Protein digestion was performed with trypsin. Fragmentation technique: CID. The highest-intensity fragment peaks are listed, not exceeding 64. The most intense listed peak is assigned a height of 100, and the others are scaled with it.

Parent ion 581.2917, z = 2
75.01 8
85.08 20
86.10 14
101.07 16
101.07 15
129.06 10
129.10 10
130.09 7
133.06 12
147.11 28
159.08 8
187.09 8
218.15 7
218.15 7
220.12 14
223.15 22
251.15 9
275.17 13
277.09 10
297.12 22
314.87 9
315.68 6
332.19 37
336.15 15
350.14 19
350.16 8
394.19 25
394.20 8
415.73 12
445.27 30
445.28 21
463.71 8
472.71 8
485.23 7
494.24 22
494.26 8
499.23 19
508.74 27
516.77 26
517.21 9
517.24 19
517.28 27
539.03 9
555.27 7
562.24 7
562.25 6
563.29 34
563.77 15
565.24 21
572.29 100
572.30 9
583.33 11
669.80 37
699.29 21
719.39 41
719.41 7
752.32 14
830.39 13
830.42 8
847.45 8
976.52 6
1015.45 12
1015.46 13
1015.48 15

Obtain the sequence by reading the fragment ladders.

With a charge of 2+, the precursor at m/z 581.2917 amounts to 1160.569 Da as a neutral molecule.

y series, read from the C-terminus, starting from water plus a proton (19.018):
y1 147.11: +128.09 = K
y2 218.15: +71.04 = A
y3 275.17: +57.02 = G
y4 332.19: +57.02 = G
y5 445.27: +113.08 = L/I
y7 719.39: +274.12 = maybe H + H
y8 847.45: +128.06 = Q
From the last y ion to the whole peptide (MH+): 314.13 = a gap consistent with Q + W

In the b series, reading runs from the N-terminus and begins at a proton (1.007):
b? 830.39: +829.38 = a gap, not read here
b? 1015.46: +185.07 = a gap consistent with A + N, or G + Q
Last b ion to whole peptide (MH+, less water): 128.11 = K

Sequence with mass gaps: [gap 314.13]Q[gap 274.12]LGGAK. Any L could be I.

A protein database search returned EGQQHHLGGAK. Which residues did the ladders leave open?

- EGQ: calculated 314.123, observed 314.13
- HH: calculated 274.118, observed 274.12
Whole peptide: calculated 1160.569 Da, measured 1160.569.

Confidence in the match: high, 99%
Explained peaks: {"y1": 147.11, "y2": 218.15, "y3": 275.17, "y4": 332.19, "y5": 445.27, "y7": 719.39, "y8": 847.45, "y10 2+": 516.77, "b7": 830.39, "b9 2+": 472.71, "b10": 1015.46, "y1-H2O": 129.10, "y1-NH3": 130.09, "y8-NH3": 830.42, "y10-NH3": 1015.48, "b3-H2O": 297.12, "b5-H2O": 562.24, "b6-H2O": 699.29, "b6-H2O 2+": 350.16, "b9-H2O 2+": 463.71, "b10-H2O 2+": 499.23, "a2": 159.08, "precursor-H2O 2+": 572.29, "internal GA": 129.06, "immonium L/I": 86.10, "immonium Q": 101.07}